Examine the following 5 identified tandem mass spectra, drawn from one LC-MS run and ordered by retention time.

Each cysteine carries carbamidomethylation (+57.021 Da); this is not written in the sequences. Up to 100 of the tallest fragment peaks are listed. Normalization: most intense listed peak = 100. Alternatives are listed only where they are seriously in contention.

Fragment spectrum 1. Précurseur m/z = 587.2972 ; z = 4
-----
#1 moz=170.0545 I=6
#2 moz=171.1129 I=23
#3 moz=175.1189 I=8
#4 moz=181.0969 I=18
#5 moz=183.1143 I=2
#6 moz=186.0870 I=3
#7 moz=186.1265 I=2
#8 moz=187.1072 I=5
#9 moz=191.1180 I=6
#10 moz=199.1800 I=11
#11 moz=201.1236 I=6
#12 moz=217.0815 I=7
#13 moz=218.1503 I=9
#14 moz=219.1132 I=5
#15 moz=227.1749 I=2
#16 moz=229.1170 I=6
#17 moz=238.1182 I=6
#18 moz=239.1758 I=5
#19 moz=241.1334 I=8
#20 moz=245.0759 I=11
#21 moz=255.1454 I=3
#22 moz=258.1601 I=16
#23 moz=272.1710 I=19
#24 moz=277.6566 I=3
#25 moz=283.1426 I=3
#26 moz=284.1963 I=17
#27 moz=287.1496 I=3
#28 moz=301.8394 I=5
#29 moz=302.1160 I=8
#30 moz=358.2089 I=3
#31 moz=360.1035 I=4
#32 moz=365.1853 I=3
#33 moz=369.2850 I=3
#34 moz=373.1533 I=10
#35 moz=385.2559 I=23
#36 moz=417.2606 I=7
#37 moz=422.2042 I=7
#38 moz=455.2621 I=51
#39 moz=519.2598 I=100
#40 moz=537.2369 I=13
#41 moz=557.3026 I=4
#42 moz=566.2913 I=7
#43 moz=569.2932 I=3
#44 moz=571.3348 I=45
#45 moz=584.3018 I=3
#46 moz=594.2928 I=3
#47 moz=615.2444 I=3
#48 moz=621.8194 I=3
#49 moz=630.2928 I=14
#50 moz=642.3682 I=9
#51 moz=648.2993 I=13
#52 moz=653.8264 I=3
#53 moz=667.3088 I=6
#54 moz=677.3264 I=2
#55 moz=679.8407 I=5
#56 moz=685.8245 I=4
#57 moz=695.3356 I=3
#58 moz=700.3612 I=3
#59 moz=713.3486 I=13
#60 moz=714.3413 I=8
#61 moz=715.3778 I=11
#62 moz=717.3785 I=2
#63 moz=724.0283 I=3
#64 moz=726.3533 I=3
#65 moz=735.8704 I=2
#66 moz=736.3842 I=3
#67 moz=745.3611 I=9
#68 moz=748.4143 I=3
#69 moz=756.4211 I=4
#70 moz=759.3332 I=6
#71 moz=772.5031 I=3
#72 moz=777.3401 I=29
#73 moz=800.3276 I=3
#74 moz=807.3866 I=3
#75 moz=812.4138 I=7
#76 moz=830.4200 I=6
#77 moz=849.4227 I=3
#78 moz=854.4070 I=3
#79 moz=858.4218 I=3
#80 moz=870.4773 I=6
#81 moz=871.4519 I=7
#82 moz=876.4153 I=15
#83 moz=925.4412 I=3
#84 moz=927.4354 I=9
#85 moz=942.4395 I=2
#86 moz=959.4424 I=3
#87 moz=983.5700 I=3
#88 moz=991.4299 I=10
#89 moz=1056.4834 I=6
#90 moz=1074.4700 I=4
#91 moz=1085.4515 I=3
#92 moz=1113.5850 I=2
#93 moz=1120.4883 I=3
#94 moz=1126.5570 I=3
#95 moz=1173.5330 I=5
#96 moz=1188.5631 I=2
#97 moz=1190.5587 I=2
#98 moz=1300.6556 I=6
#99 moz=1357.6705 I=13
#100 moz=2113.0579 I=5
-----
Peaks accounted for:
218.15 → y2 +AK
365.19 → y3 +M(+15.99)
422.20 → y4 +G
519.26 → y5 +P
648.30 → y6 +E
777.34 → y7 +E
876.42 → y8 +V
991.43 → y9 +D
1120.49 → y10 +E
171.11 → b2 +LG
284.20 → b3 +L
983.57 → b9
735.87 → b13 2+
201.12 → y2-NH3
358.21 → y4-CH4SO
455.26 → y5-CH4SO
584.30 → y6-CH4SO
630.29 → y6-H2O
713.35 → y7-CH4SO
759.33 → y7-H2O
812.41 → y8-CH4SO
927.44 → y9-CH4SO
1056.48 → b19-NH3 2+
302.12 → internal-PGM(+15.99)
360.10 → internal-DED
373.15 → internal-PGM(+15.99)A
417.26 → internal-LFR
What it could be:
#1 LGLLFRPADKDEDVEEPGM(+15.99)AK - 99%
Theoretical neutral mass: 2345.1573 Da; Cleavages seen: 12 of 20

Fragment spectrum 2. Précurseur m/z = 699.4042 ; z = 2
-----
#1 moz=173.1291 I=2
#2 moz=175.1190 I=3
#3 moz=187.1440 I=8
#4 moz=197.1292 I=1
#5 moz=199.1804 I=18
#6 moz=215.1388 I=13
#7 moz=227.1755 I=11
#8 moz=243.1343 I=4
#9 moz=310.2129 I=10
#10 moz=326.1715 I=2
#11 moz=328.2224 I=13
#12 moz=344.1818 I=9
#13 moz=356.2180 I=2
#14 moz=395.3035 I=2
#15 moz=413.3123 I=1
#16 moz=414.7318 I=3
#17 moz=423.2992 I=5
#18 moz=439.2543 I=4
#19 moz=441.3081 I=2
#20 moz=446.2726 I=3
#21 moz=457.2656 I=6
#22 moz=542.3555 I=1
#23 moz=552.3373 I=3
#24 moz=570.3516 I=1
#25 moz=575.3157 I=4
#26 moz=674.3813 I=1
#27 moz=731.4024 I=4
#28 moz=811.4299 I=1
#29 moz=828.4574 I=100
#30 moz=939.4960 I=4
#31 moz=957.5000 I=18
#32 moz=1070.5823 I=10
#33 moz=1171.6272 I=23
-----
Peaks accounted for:
175.12 → y1 +R
446.27 → y4 +TAV
575.32 → y5 +E
674.38 → y6 +V
731.40 → y7 +G
828.46 → y8 +P
414.73 → y8 2+
957.50 → y9 +E
1070.58 → y10 +L
1171.63 → y11 +T
227.18 → b2 +LI
328.22 → b3 +T
441.31 → b4 +L
570.35 → b5 +E
811.43 → y8-NH3
939.50 → y9-H2O
310.21 → b3-H2O
423.30 → b4-H2O
552.34 → b5-H2O
199.18 → a2
413.31 → a4
542.36 → a5
187.14 → internal-IT-CO
197.13 → internal-IT-H2O
215.14 → internal-IT
243.13 → internal-LE
326.17 → internal-TLE-H2O
344.18 → internal-TLE
457.27 → internal-ITLE
What it could be:
#1 LITLEPGVETAVR - 99%
Theoretical neutral mass: 1396.7926 Da; Cleavages seen: 9 of 12

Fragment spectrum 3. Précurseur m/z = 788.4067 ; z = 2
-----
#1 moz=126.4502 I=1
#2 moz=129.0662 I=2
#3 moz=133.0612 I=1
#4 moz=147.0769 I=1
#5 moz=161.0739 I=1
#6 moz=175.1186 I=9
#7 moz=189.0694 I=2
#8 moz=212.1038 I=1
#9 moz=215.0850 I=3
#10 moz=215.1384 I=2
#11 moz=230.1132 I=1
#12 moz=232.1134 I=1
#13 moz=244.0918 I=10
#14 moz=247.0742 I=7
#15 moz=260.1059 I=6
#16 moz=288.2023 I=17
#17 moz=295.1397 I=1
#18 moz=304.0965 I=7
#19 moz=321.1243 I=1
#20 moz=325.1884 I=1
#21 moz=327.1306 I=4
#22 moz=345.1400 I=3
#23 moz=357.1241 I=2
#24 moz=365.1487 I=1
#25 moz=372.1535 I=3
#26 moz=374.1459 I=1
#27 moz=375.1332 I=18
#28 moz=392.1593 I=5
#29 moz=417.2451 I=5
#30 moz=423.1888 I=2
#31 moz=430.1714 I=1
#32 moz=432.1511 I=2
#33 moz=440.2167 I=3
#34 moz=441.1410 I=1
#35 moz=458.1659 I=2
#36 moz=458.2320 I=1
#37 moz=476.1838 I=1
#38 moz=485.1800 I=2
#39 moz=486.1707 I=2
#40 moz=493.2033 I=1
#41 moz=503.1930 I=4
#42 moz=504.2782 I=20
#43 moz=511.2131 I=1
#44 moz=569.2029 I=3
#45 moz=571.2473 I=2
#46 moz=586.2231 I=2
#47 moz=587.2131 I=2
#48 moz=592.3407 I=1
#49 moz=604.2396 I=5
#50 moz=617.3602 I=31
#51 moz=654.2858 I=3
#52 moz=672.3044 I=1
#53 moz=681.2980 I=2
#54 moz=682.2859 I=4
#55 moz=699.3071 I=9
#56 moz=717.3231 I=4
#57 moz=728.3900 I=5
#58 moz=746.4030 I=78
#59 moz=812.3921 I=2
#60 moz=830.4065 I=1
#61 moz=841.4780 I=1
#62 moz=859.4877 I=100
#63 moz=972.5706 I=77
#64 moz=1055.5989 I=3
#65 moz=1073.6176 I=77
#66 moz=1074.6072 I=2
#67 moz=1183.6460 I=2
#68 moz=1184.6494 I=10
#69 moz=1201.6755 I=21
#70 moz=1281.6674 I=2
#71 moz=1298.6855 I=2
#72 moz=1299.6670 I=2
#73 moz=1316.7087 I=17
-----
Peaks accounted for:
175.12 → y1 +R
288.20 → y2 +L
417.25 → y3 +E
504.28 → y4 +S
617.36 → y5 +L
746.40 → y6 +E
859.49 → y7 +I
972.57 → y8 +L
1073.62 → y9 +T
1201.68 → y10 +Q
1316.71 → y11 +D
129.07 → b2 +AG
260.11 → b3 +M
375.13 → b4 +D
503.19 → b5 +Q
604.24 → b6 +T
717.32 → b7 +L
830.41 → b8 +I
728.39 → y6-H2O
841.48 → y7-H2O
1055.60 → y9-H2O
1184.65 → y10-NH3
592.34 → y10-H2O 2+
1298.69 → y11-H2O
1299.67 → y11-NH3
357.12 → b4-H2O
485.18 → b5-H2O
586.22 → b6-H2O
587.21 → b6-NH3
699.31 → b7-H2O
812.39 → b8-H2O
232.11 → a3
161.07 → internal-GM-CO
189.07 → internal-GM
212.10 → internal-QT-H2O
215.14 → internal-TL
230.11 → internal-QT
244.09 → internal-DQ
247.07 → internal-MD
304.10 → internal-GMD
327.13 → internal-DQT-H2O
345.14 → internal-DQT
432.15 → internal-GMDQ
476.18 → internal-MDQT
What it could be:
#1 AGMDQTLIELSELR - 99%
Theoretical neutral mass: 1574.7974 Da; Cleavages seen: 12 of 13

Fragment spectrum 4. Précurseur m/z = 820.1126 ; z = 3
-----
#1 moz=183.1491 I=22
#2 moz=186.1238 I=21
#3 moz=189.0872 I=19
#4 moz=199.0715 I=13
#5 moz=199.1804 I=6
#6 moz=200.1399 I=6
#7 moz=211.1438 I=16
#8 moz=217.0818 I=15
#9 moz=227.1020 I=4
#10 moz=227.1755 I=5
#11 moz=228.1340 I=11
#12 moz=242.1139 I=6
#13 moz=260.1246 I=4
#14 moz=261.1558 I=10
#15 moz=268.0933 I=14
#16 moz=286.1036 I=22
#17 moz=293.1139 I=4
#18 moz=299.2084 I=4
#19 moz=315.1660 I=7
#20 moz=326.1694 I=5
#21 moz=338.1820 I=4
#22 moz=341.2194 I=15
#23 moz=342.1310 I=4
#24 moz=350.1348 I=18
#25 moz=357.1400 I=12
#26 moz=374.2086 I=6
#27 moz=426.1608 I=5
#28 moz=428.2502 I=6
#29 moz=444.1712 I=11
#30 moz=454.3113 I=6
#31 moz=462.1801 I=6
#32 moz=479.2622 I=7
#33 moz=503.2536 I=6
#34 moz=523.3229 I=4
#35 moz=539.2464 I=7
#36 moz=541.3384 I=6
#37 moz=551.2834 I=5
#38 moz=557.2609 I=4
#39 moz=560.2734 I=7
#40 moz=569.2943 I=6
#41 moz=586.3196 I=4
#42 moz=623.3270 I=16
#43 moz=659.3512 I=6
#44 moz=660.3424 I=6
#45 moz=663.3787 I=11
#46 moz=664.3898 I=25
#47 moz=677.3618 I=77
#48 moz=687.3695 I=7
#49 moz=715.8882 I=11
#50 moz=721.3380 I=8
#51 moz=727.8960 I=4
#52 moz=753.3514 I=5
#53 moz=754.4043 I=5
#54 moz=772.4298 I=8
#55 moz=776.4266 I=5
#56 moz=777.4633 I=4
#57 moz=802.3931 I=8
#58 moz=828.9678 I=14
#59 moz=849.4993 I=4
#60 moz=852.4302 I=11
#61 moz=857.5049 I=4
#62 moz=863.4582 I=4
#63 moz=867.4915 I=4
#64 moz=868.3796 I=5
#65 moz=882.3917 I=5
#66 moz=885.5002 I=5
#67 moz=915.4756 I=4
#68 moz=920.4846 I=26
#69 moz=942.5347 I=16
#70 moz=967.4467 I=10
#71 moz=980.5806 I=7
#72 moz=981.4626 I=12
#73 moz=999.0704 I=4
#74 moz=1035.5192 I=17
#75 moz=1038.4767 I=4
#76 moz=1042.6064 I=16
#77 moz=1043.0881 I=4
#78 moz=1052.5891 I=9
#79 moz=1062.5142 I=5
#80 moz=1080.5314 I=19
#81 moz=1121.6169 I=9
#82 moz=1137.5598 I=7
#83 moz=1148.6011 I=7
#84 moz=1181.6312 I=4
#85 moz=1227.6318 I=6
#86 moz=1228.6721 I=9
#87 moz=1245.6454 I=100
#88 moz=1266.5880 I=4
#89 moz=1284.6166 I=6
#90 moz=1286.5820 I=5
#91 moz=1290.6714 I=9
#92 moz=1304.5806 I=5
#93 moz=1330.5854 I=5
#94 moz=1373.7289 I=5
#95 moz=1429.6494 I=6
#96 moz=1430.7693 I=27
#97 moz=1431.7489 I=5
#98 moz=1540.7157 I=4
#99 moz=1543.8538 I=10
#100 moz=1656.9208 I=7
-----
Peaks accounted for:
261.16 → y2 +NK
479.26 → y4 +FA
677.36 → y6 +PT
776.43 → y7 +V
863.46 → y8 +S
920.48 → y9 +G
1035.52 → y10 +D
1148.60 → y11 +L
1245.65 → y12 +P
623.33 → y12 2+
1373.73 → y13 +K
687.37 → y13 2+
1430.77 → y14 +G
715.89 → y14 2+
1543.85 → y15 +I
772.43 → y15 2+
1656.92 → y16 +L
828.97 → y16 2+
885.50 → y17 2+ +I
942.53 → y18 2+ +N
999.07 → y19 2+ +I
1042.61 → y20 2+ +S
1121.62 → y22 2+ +SA
217.08 → b2 +DT
462.18 → b5 +SAS
802.39 → b8 +INI
915.48 → b9 +L
315.17 → y3-NH3
659.35 → y6-H2O
660.34 → y6-NH3
1227.63 → y12-H2O
199.07 → b2-H2O
286.10 → b3-H2O
357.14 → b4-H2O
444.17 → b5-H2O
557.26 → b6-H2O
189.09 → a2
183.15 → internal-PL-CO
186.12 → internal-GK
199.18 → internal-IL-CO
200.14 → internal-IN-CO
211.14 → internal-PL
227.18 → internal-IL
228.13 → internal-IN
242.11 → internal-TSA-H2O
260.12 → internal-TSA
299.21 → internal-IGK
326.17 → internal-PLD
341.22 → internal-INI
428.25 → internal-SINI
569.29 → internal-PLDGSV
What it could be:
#1 DTSASINILIGKPLDGSVPTFANK - 99%
Theoretical neutral mass: 2457.3115 Da; Cleavages seen: 18 of 23

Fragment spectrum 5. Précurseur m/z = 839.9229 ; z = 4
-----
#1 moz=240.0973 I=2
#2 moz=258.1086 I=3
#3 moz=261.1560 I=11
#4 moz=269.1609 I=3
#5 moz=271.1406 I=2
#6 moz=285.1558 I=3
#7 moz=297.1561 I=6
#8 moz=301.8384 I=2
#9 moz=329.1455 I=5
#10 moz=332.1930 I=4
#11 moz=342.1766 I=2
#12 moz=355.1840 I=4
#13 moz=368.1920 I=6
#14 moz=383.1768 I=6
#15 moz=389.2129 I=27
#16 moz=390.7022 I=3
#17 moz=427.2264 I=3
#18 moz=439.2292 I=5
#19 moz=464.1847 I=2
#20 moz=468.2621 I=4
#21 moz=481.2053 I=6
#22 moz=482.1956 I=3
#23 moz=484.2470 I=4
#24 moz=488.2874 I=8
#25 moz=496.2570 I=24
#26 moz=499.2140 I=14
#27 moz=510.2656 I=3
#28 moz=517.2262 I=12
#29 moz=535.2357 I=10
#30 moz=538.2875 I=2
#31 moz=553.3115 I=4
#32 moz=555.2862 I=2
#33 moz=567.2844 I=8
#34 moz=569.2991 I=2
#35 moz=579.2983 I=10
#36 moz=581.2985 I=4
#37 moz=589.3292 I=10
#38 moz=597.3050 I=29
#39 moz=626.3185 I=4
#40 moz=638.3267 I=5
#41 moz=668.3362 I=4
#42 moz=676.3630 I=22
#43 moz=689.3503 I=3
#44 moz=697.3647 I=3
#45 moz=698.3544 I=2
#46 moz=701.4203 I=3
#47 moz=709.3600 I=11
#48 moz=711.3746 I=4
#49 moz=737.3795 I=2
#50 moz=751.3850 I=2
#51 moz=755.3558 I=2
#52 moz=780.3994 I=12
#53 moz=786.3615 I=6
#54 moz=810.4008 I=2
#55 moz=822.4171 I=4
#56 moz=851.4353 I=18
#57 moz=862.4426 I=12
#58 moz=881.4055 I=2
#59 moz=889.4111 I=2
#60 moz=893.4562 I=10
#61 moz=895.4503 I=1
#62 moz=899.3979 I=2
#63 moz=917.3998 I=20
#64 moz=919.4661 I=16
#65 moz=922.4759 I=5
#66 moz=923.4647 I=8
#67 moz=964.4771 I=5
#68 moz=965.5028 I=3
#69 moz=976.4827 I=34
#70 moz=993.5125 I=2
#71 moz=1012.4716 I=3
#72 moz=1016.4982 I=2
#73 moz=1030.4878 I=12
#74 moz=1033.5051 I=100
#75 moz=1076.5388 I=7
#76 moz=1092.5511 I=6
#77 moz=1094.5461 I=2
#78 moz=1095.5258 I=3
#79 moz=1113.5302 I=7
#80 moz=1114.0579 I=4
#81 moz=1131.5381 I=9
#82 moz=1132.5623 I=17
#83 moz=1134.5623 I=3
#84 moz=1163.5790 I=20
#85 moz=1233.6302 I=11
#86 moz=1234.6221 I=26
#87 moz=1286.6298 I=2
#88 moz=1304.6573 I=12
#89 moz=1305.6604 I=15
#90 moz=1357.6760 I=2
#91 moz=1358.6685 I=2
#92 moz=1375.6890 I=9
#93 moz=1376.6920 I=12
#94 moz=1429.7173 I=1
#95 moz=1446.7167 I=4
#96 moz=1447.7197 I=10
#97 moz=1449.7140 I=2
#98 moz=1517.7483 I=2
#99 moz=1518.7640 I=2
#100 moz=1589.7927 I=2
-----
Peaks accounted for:
261.16 → y3 +GGK
332.19 → y4 +A
389.21 → y5 +G
488.29 → y6 +V
589.33 → y7 +T
676.36 → y8 +S
862.44 → y9 +W
919.47 → y10 +G
976.48 → y11 +G
1033.51 → y12 +G
1132.56 → y13 +V
1233.63 → y14 +T
1304.66 → y15 +A
1375.69 → y16 +A
1446.72 → y17 +A
1517.75 → y18 +A
965.50 → y23 2+
535.24 → b6
786.36 → b9 +PPG
917.40 → b10 +M
1030.49 → b11 +I
1131.54 → b12 +T
1286.63 → y15-H2O
1357.68 → y16-H2O
1358.67 → y16-NH3
1429.72 → y17-NH3
1305.66 → y31-H2O 2+
258.11 → b3-H2O
517.23 → b6-H2O
899.40 → b10-H2O
1012.47 → b11-H2O
1113.53 → b12-H2O
889.41 → a10
271.14 → internal-AAQ
285.16 → internal-AAAA
297.16 → internal-PGAA
342.18 → internal-AAAQ
368.19 → internal-PGAAA
383.18 → internal-PPGM
496.26 → internal-PPGMI
597.31 → internal-PPGMIT
1376.69 → y16 isotope
1518.76 → y18 isotope
What it could be:
#1 TSSTSAPPGMITPGAAAQAAAAAAATVGGGWSTVGAGGK - 99%
Theoretical neutral mass: 3355.6467 Da; Cleavages seen: 22 of 38

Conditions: The analysed material came from Sordaria macrospora. Experimental condition: strain: R19027 (wild type); genotype: wild type; genome: PRJNA391581; material: mycelium; time: 7 days; medium: BMM liquid medium; method: trypsin digestion, pH 8. The proteins were cleaved with trypsin.